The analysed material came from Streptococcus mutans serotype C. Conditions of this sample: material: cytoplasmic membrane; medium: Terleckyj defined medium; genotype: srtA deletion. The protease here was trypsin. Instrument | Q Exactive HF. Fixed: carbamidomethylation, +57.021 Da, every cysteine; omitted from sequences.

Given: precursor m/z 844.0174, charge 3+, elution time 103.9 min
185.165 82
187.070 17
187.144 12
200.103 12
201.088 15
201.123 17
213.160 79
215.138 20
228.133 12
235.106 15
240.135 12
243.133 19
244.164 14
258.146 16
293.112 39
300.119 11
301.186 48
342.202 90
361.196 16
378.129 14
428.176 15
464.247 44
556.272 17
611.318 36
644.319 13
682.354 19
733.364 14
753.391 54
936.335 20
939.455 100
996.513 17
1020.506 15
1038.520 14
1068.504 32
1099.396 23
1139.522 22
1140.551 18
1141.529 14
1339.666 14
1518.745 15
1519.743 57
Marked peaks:
ion	m/z
y9	939.455
y7	753.391
y3	301.186
y4	464.247
y5	611.318
y10	1068.504
b10	1099.396
y11	1139.522
b9	936.335
y6	682.354
y2	244.164
Candidates: {"AAMDDM[Oxidation]GLDYYEAEGEAAFYGPK": "weak", "AAM[Oxidation]DDMGLDYYEAEGEAAFYGPK": "weak"}
The fragments leave the site open.
Protein's organism: Streptococcus mutans | Neutral mass: 2529.030 Da